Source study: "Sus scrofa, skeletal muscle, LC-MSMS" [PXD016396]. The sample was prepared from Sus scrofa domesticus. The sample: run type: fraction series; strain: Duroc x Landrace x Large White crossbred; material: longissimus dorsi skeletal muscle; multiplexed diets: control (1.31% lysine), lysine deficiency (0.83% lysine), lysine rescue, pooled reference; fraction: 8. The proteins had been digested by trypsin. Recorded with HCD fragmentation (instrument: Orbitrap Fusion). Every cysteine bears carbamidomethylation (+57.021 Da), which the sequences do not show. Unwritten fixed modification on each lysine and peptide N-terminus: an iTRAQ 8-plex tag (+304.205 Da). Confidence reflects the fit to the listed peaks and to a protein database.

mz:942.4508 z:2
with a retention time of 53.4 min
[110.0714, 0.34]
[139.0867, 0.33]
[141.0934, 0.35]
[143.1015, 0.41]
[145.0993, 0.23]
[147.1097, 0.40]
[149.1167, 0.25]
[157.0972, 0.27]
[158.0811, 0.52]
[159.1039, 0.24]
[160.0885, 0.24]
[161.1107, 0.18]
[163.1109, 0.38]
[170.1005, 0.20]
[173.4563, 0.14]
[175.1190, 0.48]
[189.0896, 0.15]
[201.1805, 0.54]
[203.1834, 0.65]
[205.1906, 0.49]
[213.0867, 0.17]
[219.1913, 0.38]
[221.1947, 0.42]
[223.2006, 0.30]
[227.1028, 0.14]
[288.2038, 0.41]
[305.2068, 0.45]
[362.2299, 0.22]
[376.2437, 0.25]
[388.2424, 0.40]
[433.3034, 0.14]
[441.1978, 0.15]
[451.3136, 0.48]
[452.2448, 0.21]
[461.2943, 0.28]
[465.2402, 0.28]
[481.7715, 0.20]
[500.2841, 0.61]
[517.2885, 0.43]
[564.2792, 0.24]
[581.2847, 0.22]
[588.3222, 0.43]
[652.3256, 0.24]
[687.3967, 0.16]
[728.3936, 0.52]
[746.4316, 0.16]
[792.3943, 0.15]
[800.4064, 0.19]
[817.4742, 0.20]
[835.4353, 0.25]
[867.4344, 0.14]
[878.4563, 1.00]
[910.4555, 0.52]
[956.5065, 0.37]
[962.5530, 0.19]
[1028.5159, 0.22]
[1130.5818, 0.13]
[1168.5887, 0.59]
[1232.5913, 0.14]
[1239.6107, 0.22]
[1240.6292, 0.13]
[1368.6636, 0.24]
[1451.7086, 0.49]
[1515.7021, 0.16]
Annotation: 175.12 -> y1 +R | 288.20 -> y2 +L | 564.28 -> y4 +M[Oxidation]E | 792.39 -> y6 +LD | 1232.59 -> y10 | 452.24 -> b1 +M[Oxidation] | 581.28 -> b2 +E | 652.33 -> b3 +A | 500.28 -> y4-CH4SO | 728.39 -> y6-CH4SO | 956.51 -> y8-CH4SO | 1168.59 -> y10-CH4SO | 1368.66 -> y12-CH4SO | 517.29 -> b2-CH4SO | 800.41 -> b5-CH4SO | 1028.52 -> b7-CH4SO | 910.46 -> prec-CH4SO²⁺
Likeliest peptide: M[Oxidation]EAPDLDLDM[Oxidation]ELR (prob. 0.90)
PTMs: oxidation on M1 and oxidation on M10; Error: -4.7 ppm; Intensity explained: 29%; Bonds covered: 7 of 12; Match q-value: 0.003; Order taken from the database: P4-D7, L8-D9, M10-E11